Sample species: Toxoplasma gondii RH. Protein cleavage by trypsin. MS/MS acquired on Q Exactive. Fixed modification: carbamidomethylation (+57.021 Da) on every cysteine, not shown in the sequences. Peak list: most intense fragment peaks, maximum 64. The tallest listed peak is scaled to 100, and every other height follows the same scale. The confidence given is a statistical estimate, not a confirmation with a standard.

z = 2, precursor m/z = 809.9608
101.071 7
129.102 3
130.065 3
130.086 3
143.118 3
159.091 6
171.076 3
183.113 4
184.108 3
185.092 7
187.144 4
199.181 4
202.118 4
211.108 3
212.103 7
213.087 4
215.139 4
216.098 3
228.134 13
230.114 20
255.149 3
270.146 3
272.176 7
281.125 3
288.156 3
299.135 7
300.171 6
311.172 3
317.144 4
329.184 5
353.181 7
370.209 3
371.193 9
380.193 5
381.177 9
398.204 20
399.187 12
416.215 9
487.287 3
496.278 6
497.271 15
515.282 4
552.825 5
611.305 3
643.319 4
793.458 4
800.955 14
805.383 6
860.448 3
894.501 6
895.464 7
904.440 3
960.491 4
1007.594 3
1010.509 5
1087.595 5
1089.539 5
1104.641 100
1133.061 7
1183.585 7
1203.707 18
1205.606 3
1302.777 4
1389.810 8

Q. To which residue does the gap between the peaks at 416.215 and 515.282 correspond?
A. It works out to 99.067, which fits valine (V) (residue mass 99.068).

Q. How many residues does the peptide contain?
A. Length: 14 residues.

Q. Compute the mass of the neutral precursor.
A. 1617.907 Da, the result of (m/z minus 1.00728) times 2.

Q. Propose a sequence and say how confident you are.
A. QTSVVPLTYLQTLR (confidence 99%)

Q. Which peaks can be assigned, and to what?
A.
101.07: a1
187.14: int LT-CO
202.12: a2
212.10: b2-H2O
213.09: b2-NH3
215.14: int LT
230.11: b2
270.15: int TSV-H2O
288.16: int TSV
299.14: b3-H2O
317.14: b3
398.20: b4-H2O
399.19: b4-NH3
416.22: b4
487.29: a5
497.27: b5-H2O
515.28: b5
552.83: y9 2+
793.46: y6
800.96: parent-H2O 2+
894.50: y7
1007.59: y8
1104.64: y9
1203.71: y10
1302.78: y11
1389.81: y12